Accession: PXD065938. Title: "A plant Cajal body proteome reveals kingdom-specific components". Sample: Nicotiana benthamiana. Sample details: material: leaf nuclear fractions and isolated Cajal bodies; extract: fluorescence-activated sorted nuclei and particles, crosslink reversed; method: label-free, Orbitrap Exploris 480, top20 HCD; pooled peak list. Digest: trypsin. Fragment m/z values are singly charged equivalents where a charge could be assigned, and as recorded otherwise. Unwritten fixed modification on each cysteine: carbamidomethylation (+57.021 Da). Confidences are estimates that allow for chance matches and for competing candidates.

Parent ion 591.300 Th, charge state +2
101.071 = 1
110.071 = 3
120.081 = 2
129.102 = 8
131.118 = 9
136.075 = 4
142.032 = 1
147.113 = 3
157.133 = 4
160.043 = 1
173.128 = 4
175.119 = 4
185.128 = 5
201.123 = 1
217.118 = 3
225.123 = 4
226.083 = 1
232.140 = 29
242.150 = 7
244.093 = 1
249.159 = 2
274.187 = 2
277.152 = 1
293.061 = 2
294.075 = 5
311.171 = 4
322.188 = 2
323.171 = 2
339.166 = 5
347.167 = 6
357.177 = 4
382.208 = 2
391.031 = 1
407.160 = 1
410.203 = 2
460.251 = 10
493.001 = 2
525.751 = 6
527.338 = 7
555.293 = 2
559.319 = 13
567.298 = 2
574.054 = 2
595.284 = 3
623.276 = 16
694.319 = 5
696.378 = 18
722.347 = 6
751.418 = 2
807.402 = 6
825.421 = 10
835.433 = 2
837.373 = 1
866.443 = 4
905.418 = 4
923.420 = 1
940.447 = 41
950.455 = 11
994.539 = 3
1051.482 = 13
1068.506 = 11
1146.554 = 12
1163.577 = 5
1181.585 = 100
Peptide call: LQDEHVIDGR
Estimated probability: 99%
Close rivals: n/a
Modified residues: none
Monoisotopic mass: 1180.5836 Da
Matched intensity: 73%
Bond coverage: 9 of 9
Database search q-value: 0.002
Cleavage: one end was not made by the enzyme
Annotated peaks: 175.119 is y1 +R | 232.140 is y2 +G | 347.167 is y3 +D | 460.251 is y4 +I | 559.319 is y5 +V | 696.378 is y6 +H | 825.421 is y7 +E | 940.447 is y8 +D | 1068.506 is y9 +Q | 242.150 is b2 +LQ | 357.177 is b3 +D | 623.276 is b5 +EH | 722.347 is b6 +V | 835.433 is b7 +I | 950.455 is b8 +D | 807.402 is y7-H2O | 923.420 is y8-NH3 | 1051.482 is y9-NH3 | 525.751 is y9-H2O(2+) | 225.123 is b2-NH3 | 339.166 is b3-H2O | 595.284 is a5 | 1181.585 is precursor | 244.093 is int(QD) | 101.071 is imm(Q) | 110.071 is imm(H)